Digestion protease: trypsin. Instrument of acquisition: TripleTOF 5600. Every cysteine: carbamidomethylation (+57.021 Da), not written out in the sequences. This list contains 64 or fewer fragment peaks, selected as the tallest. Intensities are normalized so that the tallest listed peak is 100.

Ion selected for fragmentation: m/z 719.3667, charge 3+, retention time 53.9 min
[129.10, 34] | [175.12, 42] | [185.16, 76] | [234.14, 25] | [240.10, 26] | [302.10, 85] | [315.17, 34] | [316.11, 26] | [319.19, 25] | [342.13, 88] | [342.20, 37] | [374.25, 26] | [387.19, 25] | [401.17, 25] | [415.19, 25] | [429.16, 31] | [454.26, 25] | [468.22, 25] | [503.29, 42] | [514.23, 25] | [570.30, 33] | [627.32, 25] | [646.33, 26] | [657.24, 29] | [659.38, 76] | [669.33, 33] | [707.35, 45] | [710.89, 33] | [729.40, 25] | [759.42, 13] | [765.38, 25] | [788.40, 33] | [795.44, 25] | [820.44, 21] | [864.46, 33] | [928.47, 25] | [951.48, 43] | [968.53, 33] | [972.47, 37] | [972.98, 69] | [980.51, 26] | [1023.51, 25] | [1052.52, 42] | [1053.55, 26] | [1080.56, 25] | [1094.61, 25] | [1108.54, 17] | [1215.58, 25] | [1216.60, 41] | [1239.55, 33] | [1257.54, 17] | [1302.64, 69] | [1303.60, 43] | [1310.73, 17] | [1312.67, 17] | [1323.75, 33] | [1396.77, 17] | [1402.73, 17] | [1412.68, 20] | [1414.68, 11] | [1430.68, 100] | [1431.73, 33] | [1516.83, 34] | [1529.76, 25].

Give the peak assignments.
y1 175.12
a2 185.16
internal VQS 315.17
internal ELV 342.20
y3 374.25
y4 503.29
b6 627.32
y6 659.38
y13++ 765.38
y8 951.48
y17++ 972.47
y17++ 13C 972.98
y9 1052.52
y10 1215.58
y11 1302.64
y12-H2O 1412.68
y12 1430.68
y13 1529.76

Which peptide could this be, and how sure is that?
VIGDELVQSYTYEGVEAKR (prob. 99%)

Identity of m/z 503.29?
Peak at m/z 503.29, assigned y4: the last 4 residues (EAKR), charge 1+.

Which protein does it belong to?
Fatty acid-binding protein, intestinal-like (fabp2, A0A8C1MHH6), residues 118 to 136.